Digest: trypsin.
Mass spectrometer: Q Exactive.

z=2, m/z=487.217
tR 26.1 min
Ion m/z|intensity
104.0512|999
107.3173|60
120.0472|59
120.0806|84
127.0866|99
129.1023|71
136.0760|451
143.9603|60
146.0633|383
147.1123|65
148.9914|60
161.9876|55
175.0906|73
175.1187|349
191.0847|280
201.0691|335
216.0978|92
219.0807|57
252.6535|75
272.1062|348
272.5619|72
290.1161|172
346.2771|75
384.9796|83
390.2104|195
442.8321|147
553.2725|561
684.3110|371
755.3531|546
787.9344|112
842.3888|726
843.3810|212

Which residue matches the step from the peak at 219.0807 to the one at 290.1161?
For a gap of 71.0354, the match is alanine (A), with residue mass 71.0371.

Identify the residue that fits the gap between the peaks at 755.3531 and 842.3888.
The residue mass of serine (S) is 87.0320, which matches the gap of 87.0357.

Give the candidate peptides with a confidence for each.
MSAM(+15.99)FSQR (0.99)

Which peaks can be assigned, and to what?
| m/z | ion |
|---|---|
| 104.0512 | immonium M |
| 120.0806 | immonium F |
| 175.1187 | y1 |
| 191.0847 | a2 |
| 201.0691 | b2-H2O |
| 216.0978 | int. SQ |
| 219.0807 | b2 |
| 272.1062 | b3-H2O |
| 290.1161 | b3 |
| 390.2104 | y3 |
| 684.3110 | y5 |
| 755.3531 | y6 |
| 842.3888 | y7 |

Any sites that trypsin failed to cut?
Count: 0.

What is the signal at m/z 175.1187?
Identity of m/z 175.1187: y1 - the last residue (R), charge 1+.